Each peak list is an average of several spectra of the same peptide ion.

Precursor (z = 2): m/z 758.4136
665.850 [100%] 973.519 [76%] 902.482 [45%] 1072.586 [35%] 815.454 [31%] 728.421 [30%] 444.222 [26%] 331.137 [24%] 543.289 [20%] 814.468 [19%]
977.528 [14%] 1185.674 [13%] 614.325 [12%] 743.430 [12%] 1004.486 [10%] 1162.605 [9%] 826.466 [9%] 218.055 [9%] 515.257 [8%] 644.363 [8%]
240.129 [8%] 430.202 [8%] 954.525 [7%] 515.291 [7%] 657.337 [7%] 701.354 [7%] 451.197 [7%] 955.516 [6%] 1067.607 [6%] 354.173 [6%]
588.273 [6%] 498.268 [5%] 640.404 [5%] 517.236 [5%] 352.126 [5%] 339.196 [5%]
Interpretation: GC[Carbamidomethyl]ILVASSPEILTR
Estimated probability: 99%
Not ruled out: none
Elemental formula: C65H114N18O21S; Calculated monoisotopic mass: 1514.8127 Da; Share of listed intensity explained: 56%; Cleavages seen: 7 of 13; Order not shown by the fragments: G1-C2, P9-R14
Identified fragments:
mz,ion
218.055,b2
331.137,b3
444.222,b4
515.291,a5
543.289,b5
614.325,b6
701.354,b7
728.421,y6
815.454,y7
902.482,y8
955.516,y9-18
973.519,y9
1072.586,y10
1185.674,y11

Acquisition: The sample comes from Zea mays. The spectra were recorded with CID fragmentation.